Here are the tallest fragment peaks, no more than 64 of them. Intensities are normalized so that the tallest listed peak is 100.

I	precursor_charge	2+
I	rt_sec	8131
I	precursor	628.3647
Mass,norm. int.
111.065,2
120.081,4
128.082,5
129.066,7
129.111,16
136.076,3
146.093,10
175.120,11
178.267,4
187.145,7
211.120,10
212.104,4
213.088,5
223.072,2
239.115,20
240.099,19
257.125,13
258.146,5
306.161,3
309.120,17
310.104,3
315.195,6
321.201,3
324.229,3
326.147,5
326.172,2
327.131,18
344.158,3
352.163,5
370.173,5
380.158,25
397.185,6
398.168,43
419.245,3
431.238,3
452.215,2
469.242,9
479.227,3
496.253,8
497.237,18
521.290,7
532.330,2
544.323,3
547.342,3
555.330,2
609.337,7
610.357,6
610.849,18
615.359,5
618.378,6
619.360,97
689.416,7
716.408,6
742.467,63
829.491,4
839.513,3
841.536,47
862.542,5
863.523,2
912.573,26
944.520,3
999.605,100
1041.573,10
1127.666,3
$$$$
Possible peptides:
* QQSAVIPLLMR: secure
Modified residues: none | Bonds covered: 10 of 10 | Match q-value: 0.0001 | Protein: NADH-ubiquinone oxidoreductase chain E protein (nuoE1, Q2K9S9) | Position in protein: 38-48 | Taxon: Rhizobium etli | Measured neutral mass: 1254.715 Da
Annotated peaks:
  175.120 y1
  239.115 b2-H2O
  240.099 b2-NH3
  257.125 b2
  258.146 int(SAV)
  306.161 y2
  315.195 y5++
  324.229 int(IPL)
  326.147 b3-H2O
  327.131 b3-NH3
  344.158 b3
  397.185 b4-H2O
  398.168 b4-NH3
  419.245 y3
  496.253 b5-H2O
  497.237 b5-NH3
  532.330 y4
  555.330 y10-H2O++
  609.337 b6-H2O
  619.360 precursor-H2O++
  742.467 y6
  841.536 y7
  912.573 y8
  999.605 y9
  1127.666 y10

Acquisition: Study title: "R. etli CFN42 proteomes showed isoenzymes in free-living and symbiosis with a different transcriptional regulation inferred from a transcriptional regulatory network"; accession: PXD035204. Organism(s): Rhizobium etli CFN 42. Sample details: strain: CFN42; material: free-living cells; setting: free-living culture; time: 6 h growth; medium: minimal medium with ammonium chloride and succinate. The peptides come from proteins digested with trypsin. Instrument: LTQ (fragmentation by HCD).